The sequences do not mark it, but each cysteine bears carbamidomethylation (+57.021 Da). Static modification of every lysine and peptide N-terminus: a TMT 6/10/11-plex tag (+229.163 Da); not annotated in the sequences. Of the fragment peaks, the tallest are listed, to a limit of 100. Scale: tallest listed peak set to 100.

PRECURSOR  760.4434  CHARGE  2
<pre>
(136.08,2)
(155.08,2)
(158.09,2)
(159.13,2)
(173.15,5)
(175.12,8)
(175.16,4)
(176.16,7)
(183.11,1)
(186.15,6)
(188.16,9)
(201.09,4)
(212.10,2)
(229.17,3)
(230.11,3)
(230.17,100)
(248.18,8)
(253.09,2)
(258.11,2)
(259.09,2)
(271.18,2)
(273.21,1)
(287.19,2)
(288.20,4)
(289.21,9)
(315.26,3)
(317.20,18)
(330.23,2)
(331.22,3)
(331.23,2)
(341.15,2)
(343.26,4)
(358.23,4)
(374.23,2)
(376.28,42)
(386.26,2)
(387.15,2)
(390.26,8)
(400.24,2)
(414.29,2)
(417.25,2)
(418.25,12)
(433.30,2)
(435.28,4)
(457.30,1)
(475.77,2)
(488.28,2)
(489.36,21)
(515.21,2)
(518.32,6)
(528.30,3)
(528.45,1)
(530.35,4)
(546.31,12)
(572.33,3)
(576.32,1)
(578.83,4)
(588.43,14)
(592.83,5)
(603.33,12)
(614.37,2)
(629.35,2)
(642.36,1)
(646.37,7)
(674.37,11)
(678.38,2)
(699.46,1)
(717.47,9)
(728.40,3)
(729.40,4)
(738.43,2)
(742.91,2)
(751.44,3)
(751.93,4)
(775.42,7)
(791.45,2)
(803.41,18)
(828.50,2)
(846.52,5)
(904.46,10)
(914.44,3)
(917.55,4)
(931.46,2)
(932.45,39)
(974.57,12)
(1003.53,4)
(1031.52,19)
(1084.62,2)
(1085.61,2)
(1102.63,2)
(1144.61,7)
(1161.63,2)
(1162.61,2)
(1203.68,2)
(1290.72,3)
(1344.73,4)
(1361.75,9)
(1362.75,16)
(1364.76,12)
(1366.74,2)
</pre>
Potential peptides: {"STQGAEEVLK": "confident"}
Mods: only the fixed ones
Formula: C60[13C]8H116N14[15N]2O22
Precursor error: +4.2 ppm
Intensity explained: 69%
Bonds covered: 9 of 9
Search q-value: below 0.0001
Protein match: Plectin (Plec, Q9QXS1)
Protein positions: 1242-1251
Protein's organism: Mus musculus
Residues the ladder does not order: none
Fragment assignments: {"201.09": "internal-AE", "212.10": "internal-TQ-H2O", "230.11": "internal-TQ", "230.17": "intact tag", "258.11": "internal-GAE", "259.09": "internal-EE", "289.21": "a(1)", "317.20": "b(1)", "376.28": "y(1)", "387.15": "internal-GAEE", "390.26": "a(2)", "400.24": "b(2)-H2O", "418.25": "b(2)", "489.36": "y(2)", "518.32": "a(3)", "528.30": "b(3)-H2O", "546.31": "b(3)", "588.43": "y(3)", "603.33": "b(4)", "646.37": "a(5)", "674.37": "b(5)", "699.46": "y(4)-H2O", "717.47": "y(4)", "751.44": "p-H2O++", "751.93": "p-NH3++", "775.42": "a(6)", "803.41": "b(6)", "828.50": "y(5)-H2O", "846.52": "y(5)", "904.46": "a(7)", "914.44": "b(7)-H2O", "917.55": "y(6)", "932.45": "b(7)", "974.57": "y(7)", "1003.53": "a(8)", "1031.52": "b(8)", "1084.62": "y(8)-H2O", "1085.61": "y(8)-NH3", "1102.63": "y(8)", "1144.61": "b(9)", "1203.68": "y(9)"}

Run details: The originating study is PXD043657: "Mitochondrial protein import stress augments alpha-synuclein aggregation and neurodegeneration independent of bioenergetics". Source organism: Mus musculus. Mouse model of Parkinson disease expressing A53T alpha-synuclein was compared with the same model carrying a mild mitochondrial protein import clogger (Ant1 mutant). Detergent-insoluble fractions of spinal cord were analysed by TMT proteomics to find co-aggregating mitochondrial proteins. Proteolytic enzyme: trypsin. Which instrument? Orbitrap Fusion Lumos.